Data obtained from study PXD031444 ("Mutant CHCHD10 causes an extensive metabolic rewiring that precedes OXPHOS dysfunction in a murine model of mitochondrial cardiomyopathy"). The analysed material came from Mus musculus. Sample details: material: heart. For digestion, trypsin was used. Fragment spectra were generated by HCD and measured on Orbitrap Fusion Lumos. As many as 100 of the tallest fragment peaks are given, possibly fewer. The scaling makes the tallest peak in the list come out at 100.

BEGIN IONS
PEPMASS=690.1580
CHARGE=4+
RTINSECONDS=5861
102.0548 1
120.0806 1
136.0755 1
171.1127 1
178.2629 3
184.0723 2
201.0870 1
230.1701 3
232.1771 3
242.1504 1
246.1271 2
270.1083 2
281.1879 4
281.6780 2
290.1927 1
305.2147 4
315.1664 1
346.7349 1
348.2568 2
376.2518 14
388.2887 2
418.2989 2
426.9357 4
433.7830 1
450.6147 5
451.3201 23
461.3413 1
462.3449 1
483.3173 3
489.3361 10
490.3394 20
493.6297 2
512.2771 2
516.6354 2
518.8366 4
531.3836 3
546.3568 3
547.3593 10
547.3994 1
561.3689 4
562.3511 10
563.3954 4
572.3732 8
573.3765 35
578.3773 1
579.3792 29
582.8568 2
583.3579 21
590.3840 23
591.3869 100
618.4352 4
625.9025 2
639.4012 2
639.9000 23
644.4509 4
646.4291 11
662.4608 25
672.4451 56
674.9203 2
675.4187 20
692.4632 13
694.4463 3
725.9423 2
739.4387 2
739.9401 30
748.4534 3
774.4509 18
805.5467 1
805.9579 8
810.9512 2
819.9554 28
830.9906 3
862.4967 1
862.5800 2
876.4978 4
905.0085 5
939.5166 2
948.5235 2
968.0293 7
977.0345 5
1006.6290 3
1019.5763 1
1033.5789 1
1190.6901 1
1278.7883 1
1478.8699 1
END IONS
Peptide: [TMTpro]-K[TMTpro]EVAELAEC[Carbamidomethyl]IGSGLIQK[TMTpro] - 99%
PTMs: a TMTpro tag on the N-terminus, a TMTpro tag on K1, carbamidomethylation on C9 and a TMTpro tag on K17 | Precursor error: +3.7 ppm | Share of listed intensity explained: 37% | Bond coverage: 15 of 16 | Protein: Long-chain-fatty-acid--CoA ligase 1 (Acsl1, P41216) | Specificity: one end was not made by the enzyme
Assignments:
* 739.94 = b8 2+
* 579.38 = y2
* 819.96 = b9 2+
* 639.90 = b6 2+
* 451.32 = y1
* 583.36 = b5 2+
* 675.42 = b7 2+
* 692.46 = y3
* 562.35 = y2-NH3
* 968.03 = b13-H2O 2+
* 977.03 = b13 2+
* 905.01 = b11 2+
* 518.84 = b4 2+
* 305.21 = whole tag
* 876.50 = b10 2+
* 561.37 = y2-H2O
* 483.32 = b3 2+
* 1006.63 = y7
* 939.52 = b12-H2O 2+
* 948.52 = b12 2+
* 281.68 = y2-NH3 2+
* 810.95 = b9-H2O 2+
* 346.73 = y3 2+
* 290.19 = y2 2+
* 1033.58 = b14 2+
* 315.17 = internal IGSG
* 1278.79 = b6
* 433.78 = b2 2+
* 805.55 = y4
* 102.05 = immonium E
* 1478.87 = b8